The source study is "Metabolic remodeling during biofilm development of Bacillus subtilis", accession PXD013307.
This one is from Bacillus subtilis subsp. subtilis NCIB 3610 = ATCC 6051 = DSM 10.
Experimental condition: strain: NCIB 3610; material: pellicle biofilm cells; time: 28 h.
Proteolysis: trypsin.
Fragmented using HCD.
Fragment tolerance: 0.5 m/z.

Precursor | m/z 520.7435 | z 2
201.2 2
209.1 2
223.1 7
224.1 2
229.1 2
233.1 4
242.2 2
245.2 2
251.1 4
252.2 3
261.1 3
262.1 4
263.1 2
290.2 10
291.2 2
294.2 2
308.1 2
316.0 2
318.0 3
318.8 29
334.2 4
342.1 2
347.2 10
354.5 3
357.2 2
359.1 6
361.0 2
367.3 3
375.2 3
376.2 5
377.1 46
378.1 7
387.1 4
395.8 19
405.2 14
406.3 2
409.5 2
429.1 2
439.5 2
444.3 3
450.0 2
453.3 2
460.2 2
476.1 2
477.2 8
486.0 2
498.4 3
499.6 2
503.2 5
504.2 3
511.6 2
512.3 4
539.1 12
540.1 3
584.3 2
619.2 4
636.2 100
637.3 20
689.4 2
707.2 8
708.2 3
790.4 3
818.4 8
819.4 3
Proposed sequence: SYT[-18.0106]APYNSR
Posterior probability: 90%
Mods: dehydration on T3
Elemental formula: C46H65N13O15
Share of listed intensity explained: 70%
Cleavages seen: 7 of 8
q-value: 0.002
Species: Bacillus subtilis
Precursor neutral mass: 1039.472 Da
Peak identities: y2 262.1; y3 376.2; y4 539.1; y5 636.2; y5^2 318.8; y7 790.4; y7^2 395.8; y8^2 477.2; b2 251.1; b3 334.2; b4 405.2; y3-NH3 359.1; y5-NH3 619.2; y6-H2O 689.4; b2-H2O 233.1; b3-H2O 316.0; b4-H2O 387.1; a2 223.1; a4 377.1; b4 isotope 406.3; y4 isotope 540.1; y5 isotope 637.3